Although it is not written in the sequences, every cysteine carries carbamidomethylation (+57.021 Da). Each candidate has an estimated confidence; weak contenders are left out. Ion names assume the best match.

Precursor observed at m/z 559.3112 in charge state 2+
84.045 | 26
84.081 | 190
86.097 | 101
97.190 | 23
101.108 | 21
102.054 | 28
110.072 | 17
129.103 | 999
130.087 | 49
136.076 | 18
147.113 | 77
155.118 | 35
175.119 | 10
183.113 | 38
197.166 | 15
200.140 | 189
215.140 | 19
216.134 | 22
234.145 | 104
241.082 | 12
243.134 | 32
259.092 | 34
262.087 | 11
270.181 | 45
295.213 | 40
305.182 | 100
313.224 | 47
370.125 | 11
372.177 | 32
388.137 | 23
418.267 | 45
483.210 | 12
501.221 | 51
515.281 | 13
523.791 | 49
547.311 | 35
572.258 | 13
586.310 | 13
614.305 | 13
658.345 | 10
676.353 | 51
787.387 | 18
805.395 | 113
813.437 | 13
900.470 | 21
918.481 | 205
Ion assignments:
y1	147.113
y2	234.145
y3	305.182
y4	418.267
y5	547.311
y6	676.353
y7	805.395
y8	918.481
y9 2+	523.791
b2	200.140
b3	313.224
b7	813.437
y1-H2O	129.103
y1-NH3	130.087
y2-H2O	216.134
y6-H2O	658.345
y7-H2O	787.387
y8-H2O	900.470
y9-NH3 2+	515.281
b2-NH3	183.113
b3-H2O	295.213
int. LE-CO	215.140
int. EE-H2O	241.082
int. LE	243.134
int. EE	259.092
int. EEE-H2O	370.125
int. LEE	372.177
int. EEE	388.137
int. LEEE	501.221
immonium E-H2O	84.045
immonium K-NH3	84.081
immonium L/I	86.097
immonium K	101.108
immonium E	102.054
Proposed peptide: AKLEEEIASK
How sure: very high, 99%
Intensity explained: 93% | Bond coverage: 9 of 9 | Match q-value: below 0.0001 | Residues the ladder does not order: none

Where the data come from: The peptides result from digestion with trypsin. Run on Q Exactive HF.